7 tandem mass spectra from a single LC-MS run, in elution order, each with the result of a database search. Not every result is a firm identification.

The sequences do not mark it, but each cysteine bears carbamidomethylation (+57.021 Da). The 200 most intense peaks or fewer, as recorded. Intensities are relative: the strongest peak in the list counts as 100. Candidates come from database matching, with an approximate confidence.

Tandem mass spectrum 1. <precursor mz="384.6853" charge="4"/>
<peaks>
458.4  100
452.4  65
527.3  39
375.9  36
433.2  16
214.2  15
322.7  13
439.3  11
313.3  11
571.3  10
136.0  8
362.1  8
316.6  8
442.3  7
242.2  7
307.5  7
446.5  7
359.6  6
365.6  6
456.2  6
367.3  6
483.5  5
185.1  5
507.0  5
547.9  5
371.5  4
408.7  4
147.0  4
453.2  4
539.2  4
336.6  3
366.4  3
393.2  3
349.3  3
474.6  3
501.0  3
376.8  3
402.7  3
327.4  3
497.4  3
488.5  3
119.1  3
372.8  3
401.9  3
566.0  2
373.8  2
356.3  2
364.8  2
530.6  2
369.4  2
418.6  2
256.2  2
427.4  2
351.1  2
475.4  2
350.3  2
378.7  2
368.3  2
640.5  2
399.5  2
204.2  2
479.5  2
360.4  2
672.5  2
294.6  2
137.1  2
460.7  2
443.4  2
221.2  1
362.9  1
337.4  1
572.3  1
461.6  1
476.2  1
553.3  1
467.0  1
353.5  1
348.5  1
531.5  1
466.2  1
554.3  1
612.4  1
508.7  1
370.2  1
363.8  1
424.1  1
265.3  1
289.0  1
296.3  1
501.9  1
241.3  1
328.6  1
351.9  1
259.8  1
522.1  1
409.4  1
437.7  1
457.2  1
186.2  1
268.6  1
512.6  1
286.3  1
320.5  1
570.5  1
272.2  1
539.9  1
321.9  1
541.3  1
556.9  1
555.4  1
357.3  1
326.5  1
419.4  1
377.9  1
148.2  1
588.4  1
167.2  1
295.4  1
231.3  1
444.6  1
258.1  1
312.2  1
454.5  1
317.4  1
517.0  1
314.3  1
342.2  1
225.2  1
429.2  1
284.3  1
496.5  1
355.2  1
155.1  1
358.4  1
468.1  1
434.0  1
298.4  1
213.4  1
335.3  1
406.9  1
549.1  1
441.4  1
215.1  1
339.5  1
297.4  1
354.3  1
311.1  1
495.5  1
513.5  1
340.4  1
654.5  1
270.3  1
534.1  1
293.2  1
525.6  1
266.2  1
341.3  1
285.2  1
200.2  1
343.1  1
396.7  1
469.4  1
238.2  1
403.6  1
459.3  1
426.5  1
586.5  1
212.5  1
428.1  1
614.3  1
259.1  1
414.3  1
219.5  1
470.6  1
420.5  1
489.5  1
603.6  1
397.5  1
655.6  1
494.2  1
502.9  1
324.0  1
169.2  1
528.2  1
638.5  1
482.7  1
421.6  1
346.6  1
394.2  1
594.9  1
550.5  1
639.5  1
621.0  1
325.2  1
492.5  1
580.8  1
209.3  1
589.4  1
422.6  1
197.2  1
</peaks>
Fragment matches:
185.1 y1 +R[Label:13C(6)15N(4)]
313.3 y2 +Q
442.3 y3 +E
571.3 y4 +E
497.4 y8 2+
439.3 y11 3+ +GQH
458.4 y12 3+ +G
375.9 b7 2+
433.2 b8 2+ +L
322.7 b9 3+ +T
136.0 imm. Y
443.4 y3 isotope
572.3 y4 isotope
Leading candidate: YGGQHAHLTEEQR[Label:13C(6)15N(4)]
Match confidence: 99%
Other candidates: none found
Error: -2.0 ppm
Matched intensity: 36%
Precursor neutral mass: 1534.712 Da

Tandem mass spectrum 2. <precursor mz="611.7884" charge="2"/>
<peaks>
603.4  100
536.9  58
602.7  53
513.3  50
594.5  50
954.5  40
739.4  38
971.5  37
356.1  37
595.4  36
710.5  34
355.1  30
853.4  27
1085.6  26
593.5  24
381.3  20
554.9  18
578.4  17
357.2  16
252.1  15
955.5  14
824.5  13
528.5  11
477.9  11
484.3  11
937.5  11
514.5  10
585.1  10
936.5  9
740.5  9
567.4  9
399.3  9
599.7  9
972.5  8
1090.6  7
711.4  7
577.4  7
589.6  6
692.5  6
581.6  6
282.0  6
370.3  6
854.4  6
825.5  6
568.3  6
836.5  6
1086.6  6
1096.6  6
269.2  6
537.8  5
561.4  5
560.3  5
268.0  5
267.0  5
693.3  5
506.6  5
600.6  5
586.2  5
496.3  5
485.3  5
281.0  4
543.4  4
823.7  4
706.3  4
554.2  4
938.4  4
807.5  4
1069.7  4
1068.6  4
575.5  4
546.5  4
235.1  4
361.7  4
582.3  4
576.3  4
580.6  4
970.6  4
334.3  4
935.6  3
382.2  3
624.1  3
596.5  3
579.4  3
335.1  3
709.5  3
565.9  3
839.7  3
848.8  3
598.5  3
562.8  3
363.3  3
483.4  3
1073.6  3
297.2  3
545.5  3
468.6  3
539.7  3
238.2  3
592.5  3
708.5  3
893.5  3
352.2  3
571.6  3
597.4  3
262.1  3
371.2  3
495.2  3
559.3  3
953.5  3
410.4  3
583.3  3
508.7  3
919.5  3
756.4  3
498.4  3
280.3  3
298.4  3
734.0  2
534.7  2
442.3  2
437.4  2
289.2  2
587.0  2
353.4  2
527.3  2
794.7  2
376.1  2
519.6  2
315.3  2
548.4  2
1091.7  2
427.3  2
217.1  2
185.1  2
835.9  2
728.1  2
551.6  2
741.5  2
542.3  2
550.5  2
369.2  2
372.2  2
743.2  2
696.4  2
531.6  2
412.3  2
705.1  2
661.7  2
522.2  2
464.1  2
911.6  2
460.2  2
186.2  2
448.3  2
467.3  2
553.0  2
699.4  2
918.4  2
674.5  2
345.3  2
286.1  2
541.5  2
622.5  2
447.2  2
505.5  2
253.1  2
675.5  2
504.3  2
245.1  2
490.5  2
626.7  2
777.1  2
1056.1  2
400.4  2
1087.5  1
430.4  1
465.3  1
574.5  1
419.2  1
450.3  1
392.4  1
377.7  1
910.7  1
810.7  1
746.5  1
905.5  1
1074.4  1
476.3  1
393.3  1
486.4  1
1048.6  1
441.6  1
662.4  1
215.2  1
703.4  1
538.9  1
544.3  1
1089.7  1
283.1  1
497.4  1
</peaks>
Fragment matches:
269.2 y2 +K[Label:13C(6)15N(2)]N
370.3 y3 +T
484.3 y4 +N
710.5 y6 +PE
356.1 y6 2+
824.5 y7 +N
971.5 y8 +F
1085.6 y9 +N
252.1 b2 +HN
399.3 b3 +F
513.3 b4 +N
739.4 b6 +PE
853.4 b7 +N
954.5 b8 +T
1090.6 b9 +K[Label:13C(6)15N(2)]
352.2 y3-H2O
807.5 y7-NH3
953.5 y8-H2O
235.1 b2-NH3
381.3 b3-H2O
496.3 b4-NH3
936.5 b8-H2O
937.5 b8-NH3
1073.6 b9-NH3
602.7 precursor-H2O 2+
400.4 b3 isotope
497.4 b4-NH3 isotope
514.5 b4 isotope
740.5 b6 isotope
825.5 y7 isotope
854.4 b7 isotope
938.4 b8-NH3 isotope
955.5 b8 isotope
972.5 y8 isotope
1074.4 b9-NH3 isotope
1086.6 y9 isotope
1091.7 b9 isotope
Leading candidate: HNFNPENTK[Label:13C(6)15N(2)]N
Match confidence: 99%
Other candidates: none found
Error: +0.4 ppm
Matched intensity: 40%
Precursor neutral mass: 1221.562 Da

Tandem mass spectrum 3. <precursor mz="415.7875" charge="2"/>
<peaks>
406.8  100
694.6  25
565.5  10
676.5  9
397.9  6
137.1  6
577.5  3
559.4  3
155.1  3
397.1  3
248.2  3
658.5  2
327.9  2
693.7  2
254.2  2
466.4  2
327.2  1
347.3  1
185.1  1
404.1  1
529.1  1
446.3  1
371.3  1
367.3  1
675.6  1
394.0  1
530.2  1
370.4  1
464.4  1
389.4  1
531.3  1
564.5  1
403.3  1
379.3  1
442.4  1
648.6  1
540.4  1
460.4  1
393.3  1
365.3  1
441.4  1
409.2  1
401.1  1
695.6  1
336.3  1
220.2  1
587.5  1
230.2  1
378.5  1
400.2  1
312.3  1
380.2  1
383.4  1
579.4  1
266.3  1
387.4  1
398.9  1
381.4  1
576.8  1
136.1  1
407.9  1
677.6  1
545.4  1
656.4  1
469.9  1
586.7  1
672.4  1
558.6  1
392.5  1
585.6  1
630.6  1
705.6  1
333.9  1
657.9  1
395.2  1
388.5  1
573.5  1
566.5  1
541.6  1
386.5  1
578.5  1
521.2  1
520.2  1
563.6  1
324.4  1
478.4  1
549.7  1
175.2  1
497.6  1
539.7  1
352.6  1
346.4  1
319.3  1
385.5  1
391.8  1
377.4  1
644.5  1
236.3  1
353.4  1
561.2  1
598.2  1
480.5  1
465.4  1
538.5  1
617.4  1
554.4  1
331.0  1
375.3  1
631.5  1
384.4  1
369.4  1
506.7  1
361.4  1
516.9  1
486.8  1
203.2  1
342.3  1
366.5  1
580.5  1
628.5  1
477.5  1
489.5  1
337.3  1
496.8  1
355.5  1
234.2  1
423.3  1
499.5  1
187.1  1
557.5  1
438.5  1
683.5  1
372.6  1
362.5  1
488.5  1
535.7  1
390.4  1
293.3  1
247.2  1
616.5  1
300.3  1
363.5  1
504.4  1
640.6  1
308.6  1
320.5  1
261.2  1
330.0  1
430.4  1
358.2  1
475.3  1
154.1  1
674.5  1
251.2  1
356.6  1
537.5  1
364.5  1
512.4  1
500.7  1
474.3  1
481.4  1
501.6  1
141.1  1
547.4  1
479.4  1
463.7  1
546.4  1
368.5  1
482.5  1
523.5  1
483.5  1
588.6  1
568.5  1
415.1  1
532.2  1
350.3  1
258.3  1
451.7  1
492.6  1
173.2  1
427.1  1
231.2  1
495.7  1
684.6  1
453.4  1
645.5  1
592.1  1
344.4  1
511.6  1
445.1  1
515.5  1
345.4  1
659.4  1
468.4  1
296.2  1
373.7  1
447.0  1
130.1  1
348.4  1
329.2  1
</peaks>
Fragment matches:
155.1 y1 +K[Label:13C(6)15N(2)]
565.5 y5
694.6 y6 +E
577.5 b5
676.5 b6 +V
137.1 y1-H2O
248.2 b2-H2O
559.4 b5-H2O
658.5 b6-H2O
406.8 precursor-H2O 2+
566.5 y5 isotope
578.5 b5 isotope
659.4 b6-H2O isotope
677.6 b6 isotope
695.6 y6 isotope
Leading candidate: K[Label:13C(6)15N(2)]EVVLVK[Label:13C(6)15N(2)]
Match confidence: 99%
Other candidates: none found
Error: -0.4 ppm
Matched intensity: 67%
Precursor neutral mass: 829.560 Da

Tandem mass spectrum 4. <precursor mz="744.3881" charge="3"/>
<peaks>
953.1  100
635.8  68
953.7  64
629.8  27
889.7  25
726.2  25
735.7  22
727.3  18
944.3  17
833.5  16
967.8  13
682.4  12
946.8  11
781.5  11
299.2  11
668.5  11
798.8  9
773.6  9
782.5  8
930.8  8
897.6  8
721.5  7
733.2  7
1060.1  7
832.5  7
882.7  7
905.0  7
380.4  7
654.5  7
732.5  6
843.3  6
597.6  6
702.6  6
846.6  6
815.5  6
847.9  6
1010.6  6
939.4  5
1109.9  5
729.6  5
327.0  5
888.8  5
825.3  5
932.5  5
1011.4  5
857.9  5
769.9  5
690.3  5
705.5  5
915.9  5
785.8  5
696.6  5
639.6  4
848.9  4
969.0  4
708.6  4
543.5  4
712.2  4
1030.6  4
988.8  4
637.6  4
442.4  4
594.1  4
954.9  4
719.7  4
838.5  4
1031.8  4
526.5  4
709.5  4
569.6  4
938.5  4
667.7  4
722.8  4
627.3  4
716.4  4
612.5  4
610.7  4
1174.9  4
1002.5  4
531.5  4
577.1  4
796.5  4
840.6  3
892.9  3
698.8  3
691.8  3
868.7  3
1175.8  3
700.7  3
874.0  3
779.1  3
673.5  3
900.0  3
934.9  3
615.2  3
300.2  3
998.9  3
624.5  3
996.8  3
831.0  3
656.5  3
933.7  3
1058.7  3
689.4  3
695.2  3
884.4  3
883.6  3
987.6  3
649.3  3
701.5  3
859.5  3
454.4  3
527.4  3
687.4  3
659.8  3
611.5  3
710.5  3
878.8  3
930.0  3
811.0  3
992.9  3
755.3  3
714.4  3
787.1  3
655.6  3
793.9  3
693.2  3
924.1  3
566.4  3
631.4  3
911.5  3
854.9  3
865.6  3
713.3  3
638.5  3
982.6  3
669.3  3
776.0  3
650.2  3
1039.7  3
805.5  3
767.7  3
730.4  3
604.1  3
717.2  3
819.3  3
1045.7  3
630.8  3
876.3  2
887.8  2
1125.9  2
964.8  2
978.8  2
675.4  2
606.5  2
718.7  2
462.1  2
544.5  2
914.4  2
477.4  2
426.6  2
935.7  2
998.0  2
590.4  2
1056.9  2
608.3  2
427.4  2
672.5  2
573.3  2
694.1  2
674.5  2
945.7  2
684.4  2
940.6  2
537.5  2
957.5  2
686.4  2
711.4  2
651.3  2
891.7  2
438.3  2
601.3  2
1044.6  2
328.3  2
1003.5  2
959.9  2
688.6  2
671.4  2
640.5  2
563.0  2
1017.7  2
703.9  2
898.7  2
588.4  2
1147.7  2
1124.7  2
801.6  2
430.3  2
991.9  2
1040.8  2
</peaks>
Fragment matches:
454.4 y4
668.5 y6 +VD
781.5 y7 +L
953.7 y9 +AT
798.8 y15 2+
953.1 y18 2+ +PLV
635.8 y18 3+
726.2 b13 2+
889.7 b16 2+ +LVD
944.3 y18-H2O 2+
773.6 b14-H2O 2+
299.2 a2
669.3 y6 isotope
Leading candidate: YYPLVIDHGYGATLVDIEGK[Label:13C(6)15N(2)]
Match confidence: 99%
Other candidates: none found
Error: +1.0 ppm
Matched intensity: 32%
Precursor neutral mass: 2230.142 Da

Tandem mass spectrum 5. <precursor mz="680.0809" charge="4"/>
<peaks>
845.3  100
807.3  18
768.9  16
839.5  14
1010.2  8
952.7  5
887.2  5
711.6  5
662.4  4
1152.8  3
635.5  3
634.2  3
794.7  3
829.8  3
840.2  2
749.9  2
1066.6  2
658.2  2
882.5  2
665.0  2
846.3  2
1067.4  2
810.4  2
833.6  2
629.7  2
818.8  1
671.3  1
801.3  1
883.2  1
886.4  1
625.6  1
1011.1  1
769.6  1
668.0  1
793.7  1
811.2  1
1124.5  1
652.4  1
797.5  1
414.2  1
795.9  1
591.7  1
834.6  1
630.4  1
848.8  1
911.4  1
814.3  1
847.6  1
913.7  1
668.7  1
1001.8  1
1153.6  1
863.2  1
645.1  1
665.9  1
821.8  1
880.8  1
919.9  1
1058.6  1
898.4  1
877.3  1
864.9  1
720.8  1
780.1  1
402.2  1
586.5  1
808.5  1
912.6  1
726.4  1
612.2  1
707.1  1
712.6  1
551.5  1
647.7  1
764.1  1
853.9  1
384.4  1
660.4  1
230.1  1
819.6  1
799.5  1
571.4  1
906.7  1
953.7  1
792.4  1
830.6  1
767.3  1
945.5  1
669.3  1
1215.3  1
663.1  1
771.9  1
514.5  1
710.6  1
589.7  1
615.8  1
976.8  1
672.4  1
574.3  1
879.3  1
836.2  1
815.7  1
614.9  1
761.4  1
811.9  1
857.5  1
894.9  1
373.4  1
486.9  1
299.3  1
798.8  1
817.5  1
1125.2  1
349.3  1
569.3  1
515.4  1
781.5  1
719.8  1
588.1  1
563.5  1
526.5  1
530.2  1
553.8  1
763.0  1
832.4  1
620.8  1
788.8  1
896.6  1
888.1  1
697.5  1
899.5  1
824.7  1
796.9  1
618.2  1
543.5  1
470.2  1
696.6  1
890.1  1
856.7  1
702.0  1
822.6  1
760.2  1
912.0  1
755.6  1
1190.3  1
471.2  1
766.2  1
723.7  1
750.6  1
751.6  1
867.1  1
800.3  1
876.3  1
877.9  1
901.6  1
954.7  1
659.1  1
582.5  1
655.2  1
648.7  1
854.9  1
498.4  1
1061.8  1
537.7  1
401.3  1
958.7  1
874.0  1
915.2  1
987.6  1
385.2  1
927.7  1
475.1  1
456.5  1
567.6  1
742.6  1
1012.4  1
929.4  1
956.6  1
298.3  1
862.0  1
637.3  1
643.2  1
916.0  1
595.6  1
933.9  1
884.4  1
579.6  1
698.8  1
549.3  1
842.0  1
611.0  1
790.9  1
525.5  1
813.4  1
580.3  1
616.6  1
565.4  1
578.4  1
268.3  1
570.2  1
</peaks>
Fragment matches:
794.7 y12 2+
829.8 y13 2+ +A
887.2 y14 2+ +N
952.7 y15 2+ +M
635.5 y15 3+
1010.2 y16 2+ +D
1066.6 y17 2+ +I
749.9 y18 3+ +D
1152.8 y19 2+ +G
768.9 y19 3+
807.3 y20 3+ +D
839.5 y21-H2O 3+ or y21-NH3 3+
845.3 b15 2+ or y21 3+
Leading candidate: ALNDGDIDMNAFQHFAFLDQYK[Label:13C(6)15N(2)]K[Label:13C(6)15N(2)]
Match confidence: 99%
Other candidates: none found
Error: +0.7 ppm
Matched intensity: 61%
Precursor neutral mass: 2716.294 Da

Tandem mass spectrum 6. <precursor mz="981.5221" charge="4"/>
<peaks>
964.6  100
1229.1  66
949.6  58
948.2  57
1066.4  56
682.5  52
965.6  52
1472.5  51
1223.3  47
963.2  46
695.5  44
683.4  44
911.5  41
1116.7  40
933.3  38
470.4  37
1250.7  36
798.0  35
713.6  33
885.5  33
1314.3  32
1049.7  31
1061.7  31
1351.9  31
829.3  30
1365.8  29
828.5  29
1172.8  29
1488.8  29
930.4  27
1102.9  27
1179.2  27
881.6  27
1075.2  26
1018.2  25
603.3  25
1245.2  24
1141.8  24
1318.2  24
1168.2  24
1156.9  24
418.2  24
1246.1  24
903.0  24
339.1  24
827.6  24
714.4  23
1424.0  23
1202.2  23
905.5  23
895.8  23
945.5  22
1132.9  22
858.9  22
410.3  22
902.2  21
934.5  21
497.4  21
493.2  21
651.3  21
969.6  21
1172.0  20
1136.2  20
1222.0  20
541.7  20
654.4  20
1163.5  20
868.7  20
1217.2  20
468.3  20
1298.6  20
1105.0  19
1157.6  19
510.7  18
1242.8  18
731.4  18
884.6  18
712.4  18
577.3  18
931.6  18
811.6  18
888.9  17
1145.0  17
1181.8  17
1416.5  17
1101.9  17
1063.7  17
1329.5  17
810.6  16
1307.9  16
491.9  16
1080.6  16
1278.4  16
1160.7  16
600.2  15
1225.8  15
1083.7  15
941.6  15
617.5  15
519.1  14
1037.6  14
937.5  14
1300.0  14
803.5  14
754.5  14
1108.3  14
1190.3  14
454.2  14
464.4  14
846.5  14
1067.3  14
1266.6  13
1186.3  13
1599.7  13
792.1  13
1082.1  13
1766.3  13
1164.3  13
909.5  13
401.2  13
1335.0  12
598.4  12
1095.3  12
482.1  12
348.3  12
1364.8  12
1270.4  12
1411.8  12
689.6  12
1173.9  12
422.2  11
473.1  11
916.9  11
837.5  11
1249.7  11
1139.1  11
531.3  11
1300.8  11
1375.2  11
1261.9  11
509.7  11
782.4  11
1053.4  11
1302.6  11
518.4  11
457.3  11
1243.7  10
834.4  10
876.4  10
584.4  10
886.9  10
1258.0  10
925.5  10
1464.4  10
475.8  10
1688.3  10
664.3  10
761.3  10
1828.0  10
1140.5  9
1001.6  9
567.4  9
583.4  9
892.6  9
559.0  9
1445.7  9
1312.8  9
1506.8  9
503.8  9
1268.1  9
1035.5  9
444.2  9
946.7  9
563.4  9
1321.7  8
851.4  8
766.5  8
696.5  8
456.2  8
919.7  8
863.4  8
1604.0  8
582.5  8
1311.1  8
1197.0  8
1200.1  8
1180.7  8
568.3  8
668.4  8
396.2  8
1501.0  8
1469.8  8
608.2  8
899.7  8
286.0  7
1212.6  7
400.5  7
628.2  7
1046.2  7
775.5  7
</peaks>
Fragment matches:
682.5 y6
884.6 y8 +SD
1061.7 b10
1066.4 b20 2+
1250.7 b24 2+
1364.8 b26 2+ +ND
1828.0 b35 2+
1351.9 b13-H2O
1212.6 b23-H2O 2+
Leading candidate: VLSHILGVELPNPSMIDESVVIVGNDLTPSDTAQLNK[Label:13C(6)15N(2)]
Match confidence: 70%
Other candidates: none found
Precursor neutral mass: 3922.059 Da

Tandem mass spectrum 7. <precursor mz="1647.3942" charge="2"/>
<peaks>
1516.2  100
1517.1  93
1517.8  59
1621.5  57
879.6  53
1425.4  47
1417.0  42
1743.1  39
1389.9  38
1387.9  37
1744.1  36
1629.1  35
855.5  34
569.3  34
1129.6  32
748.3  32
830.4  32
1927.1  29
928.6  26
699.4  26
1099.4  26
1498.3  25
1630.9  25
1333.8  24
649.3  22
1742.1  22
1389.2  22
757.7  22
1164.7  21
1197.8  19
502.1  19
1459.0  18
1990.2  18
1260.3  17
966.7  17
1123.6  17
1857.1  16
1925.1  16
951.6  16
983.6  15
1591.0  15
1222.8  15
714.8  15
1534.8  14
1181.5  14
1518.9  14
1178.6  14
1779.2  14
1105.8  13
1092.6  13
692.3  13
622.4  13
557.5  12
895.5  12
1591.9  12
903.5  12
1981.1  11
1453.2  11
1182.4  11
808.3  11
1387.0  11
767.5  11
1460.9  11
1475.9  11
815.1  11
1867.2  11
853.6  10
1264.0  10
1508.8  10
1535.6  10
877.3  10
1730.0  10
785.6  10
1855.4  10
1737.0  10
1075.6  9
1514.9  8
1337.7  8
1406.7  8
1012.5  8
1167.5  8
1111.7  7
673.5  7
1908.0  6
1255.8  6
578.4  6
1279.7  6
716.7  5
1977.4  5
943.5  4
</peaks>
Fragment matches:
557.5 y5
855.5 y9
983.6 y10 +Q
1387.9 y13 +QYI
1459.0 y14 +A
1516.2 y15 +G
1629.1 y16 +I
815.1 y16 2+
1742.1 y17 +I
1855.4 y18 +I
673.5 b6
943.5 b9 +GVN
1779.2 b17
767.5 y8-NH3
966.7 y10-NH3
1167.5 y23-H2O 2+
1197.8 b12-NH3
1534.8 b15-H2O
1517.1 y15 isotope
1535.6 b15-H2O isotope
Leading candidate: GNQFPEGVNALSPQIIIGAQYIQAAGVAFALK[Label:13C(6)15N(2)]
Match confidence: 50%
Other candidates: none found
Precursor neutral mass: 3292.774 Da

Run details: Origin (species): Staphylococcus aureus subsp. aureus str. Newman. Digest: trypsin. The technique used to fragment the peptides was CID. Fragment m/z values are accurate only to about 0.5.